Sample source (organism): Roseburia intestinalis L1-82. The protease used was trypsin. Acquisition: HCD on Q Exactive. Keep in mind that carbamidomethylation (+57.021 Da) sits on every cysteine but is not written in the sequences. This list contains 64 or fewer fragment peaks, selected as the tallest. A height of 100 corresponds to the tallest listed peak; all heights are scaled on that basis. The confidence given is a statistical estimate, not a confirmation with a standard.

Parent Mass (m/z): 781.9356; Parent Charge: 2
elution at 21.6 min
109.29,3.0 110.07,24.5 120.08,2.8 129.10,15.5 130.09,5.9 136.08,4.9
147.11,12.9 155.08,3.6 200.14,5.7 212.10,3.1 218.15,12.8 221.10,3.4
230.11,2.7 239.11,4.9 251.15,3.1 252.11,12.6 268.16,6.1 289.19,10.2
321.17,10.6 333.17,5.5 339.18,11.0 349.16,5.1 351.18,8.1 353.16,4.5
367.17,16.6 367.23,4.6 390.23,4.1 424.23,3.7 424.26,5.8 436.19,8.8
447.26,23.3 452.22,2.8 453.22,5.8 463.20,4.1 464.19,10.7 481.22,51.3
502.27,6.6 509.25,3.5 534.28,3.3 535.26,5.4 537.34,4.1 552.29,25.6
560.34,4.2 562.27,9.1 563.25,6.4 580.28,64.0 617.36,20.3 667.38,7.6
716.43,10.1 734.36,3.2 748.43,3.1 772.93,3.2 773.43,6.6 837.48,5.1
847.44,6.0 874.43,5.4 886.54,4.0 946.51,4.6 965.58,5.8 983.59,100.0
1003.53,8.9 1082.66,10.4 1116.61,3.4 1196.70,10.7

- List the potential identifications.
  1) AGTHNVPGIVGIGTAAK, near certain, 99%

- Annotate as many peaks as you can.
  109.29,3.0[unassigned] 110.07,24.5[imm H] 120.08,2.8[unassigned] 129.10,15.5[y1-H2O] 130.09,5.9[y1-NH3] 136.08,4.9[unassigned]
147.11,12.9[y1] 155.08,3.6[internal PG] 200.14,5.7[y2-H2O] 212.10,3.1[b3-H2O] 218.15,12.8[y2] 221.10,3.4[internal TH-H2O]
230.11,2.7[b3] 239.11,4.9[internal TH] 251.15,3.1[unassigned] 252.11,12.6[internal HN] 268.16,6.1[internal PGI] 289.19,10.2[y3]
321.17,10.6[unassigned] 333.17,5.5[unassigned] 339.18,11.0[a4] 349.16,5.1[b4-H2O] 351.18,8.1[internal HNV] 353.16,4.5[internal THN]
367.17,16.6[b4] 367.23,4.6[internal VPGI] 390.23,4.1[y4] 424.23,3.7[b9^2+] 424.26,5.8[internal PGIVG] 436.19,8.8[unassigned]
447.26,23.3[y5] 452.22,2.8[internal THNV] 453.22,5.8[a5] 463.20,4.1[b5-H2O] 464.19,10.7[b5-NH3] 481.22,51.3[b5]
502.27,6.6[b11^2+] 509.25,3.5[unassigned] 534.28,3.3[unassigned] 535.26,5.4[unassigned] 537.34,4.1[internal PGIVGI] 552.29,25.6[a6]
560.34,4.2[y6] 562.27,9.1[b6-H2O] 563.25,6.4[b6-NH3] 580.28,64.0[b6] 617.36,20.3[y7] 667.38,7.6[y14^2+]
716.43,10.1[y8] 734.36,3.2[b8] 748.43,3.1[unassigned] 772.93,3.2[precursor-H2O^2+] 773.43,6.6[precursor-NH3^2+] 837.48,5.1[unassigned]
847.44,6.0[b9] 874.43,5.4[unassigned] 886.54,4.0[y10] 946.51,4.6[b10] 965.58,5.8[y11-H2O] 983.59,100.0[y11]
1003.53,8.9[b11] 1082.66,10.4[y12] 1116.61,3.4[b12] 1196.70,10.7[y13]

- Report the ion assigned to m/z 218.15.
  It is y2 at m/z 218.15: the last 2 residues (AK), charge 1+.

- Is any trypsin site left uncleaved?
  Missed cleavages: none.

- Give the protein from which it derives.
  Cysteine desulfurase IscS (iscS_1, A0AAQ2Z4Q4), residues 236 to 252.

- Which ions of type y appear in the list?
  y1, y2, y3, y4, y5, y6, y7, y8, y10, y11, y12, y13 and y14.